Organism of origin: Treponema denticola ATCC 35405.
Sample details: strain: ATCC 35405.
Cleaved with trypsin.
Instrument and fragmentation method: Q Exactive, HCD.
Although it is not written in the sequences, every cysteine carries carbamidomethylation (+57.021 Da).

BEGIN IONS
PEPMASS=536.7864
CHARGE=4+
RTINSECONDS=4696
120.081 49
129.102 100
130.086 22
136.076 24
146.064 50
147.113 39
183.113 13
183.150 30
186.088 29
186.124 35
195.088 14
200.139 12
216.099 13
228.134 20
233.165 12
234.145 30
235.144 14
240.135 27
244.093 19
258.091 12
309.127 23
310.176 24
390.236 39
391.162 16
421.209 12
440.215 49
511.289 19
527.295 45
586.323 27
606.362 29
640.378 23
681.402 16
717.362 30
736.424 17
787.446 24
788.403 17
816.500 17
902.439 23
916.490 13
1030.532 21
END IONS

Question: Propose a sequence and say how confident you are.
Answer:
* KATLDGMANVLNEFLHGVSK, probability 0.99

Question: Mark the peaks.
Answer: 147.113: y1, 234.145: y2, 390.236: y4, 527.295: y5, 640.378: y6, 787.446: y7, 916.490: y8, 1030.532: y9, 200.139: b2, 586.323: b6, 717.362: b7, 788.403: b8, 902.439: b9, 129.102: y1-H2O, 130.086: y1-NH3, 183.113: b2-NH3, 511.289: b5-H2O, 186.088: internal AN, 195.088: internal HG, 216.099: internal NE-CO, 228.134: internal LN, 244.093: internal NE, 391.162: internal NEF, 120.081: imm(F)

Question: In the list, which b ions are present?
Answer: b2, b6, b7, b8 and b9.

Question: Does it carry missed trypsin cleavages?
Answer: n = 1; after K1.